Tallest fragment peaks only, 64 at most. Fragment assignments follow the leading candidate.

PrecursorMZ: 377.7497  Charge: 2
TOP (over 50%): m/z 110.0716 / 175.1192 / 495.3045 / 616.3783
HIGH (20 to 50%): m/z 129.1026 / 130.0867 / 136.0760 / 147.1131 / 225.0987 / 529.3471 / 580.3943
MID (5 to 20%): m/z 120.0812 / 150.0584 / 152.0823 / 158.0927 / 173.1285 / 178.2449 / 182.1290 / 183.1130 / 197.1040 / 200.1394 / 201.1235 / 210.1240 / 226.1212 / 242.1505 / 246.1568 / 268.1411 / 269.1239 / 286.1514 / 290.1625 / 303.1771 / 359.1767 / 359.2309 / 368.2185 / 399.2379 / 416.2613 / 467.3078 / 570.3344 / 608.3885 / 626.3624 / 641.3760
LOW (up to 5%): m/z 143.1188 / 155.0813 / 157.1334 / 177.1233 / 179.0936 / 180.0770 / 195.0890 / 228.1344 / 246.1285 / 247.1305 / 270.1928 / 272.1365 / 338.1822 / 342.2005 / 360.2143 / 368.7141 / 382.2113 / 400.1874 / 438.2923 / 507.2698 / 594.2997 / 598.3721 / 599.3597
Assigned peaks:
  147.1131 y1 +K
  270.1928 b2 +RL
  495.3045 b5 +PAG
  608.3885 b6 +I
  129.1026 y1-H2O
  130.0867 y1-NH3
  467.3078 a5
  580.3943 a6
Rank 1: RLPAGIK
Estimated confidence: 45%
Competing matches: RLPAGLK (confidence 45%)
Measured neutral mass: 753.485 Da

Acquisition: The biological material was derived from Moorella thermoacetica ATCC 39073. Conditions of this sample: strain: ATCC 39073. Enzyme: trypsin. Spectra were recorded on Orbitrap Fusion Lumos using HCD fragmentation.